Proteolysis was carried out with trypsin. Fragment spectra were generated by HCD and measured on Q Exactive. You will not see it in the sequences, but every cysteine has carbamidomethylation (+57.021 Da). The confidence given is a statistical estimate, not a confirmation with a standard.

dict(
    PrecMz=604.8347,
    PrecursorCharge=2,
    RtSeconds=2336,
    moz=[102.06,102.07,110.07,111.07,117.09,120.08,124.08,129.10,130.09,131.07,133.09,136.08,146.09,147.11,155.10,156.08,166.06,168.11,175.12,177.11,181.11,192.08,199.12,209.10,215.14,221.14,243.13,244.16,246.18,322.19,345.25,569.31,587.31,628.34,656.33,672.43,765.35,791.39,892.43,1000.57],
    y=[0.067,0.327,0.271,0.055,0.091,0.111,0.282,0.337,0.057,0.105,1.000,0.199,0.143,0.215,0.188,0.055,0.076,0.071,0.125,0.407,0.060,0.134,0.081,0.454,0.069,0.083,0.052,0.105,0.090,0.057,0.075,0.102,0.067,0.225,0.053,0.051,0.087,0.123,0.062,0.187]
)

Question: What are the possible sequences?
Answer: AHNDVVEVVVK
Match confidence: very high

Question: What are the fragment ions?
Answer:
imm E: 102.06
imm H: 110.07
imm H 13C: 111.07
y1-H2O: 129.10
y1-NH3: 130.09
y1: 147.11
a2: 181.11
b2: 209.10
y2: 246.18
y3: 345.25
y10²⁺: 569.31
y6: 672.43
b7: 765.35
y9: 1000.57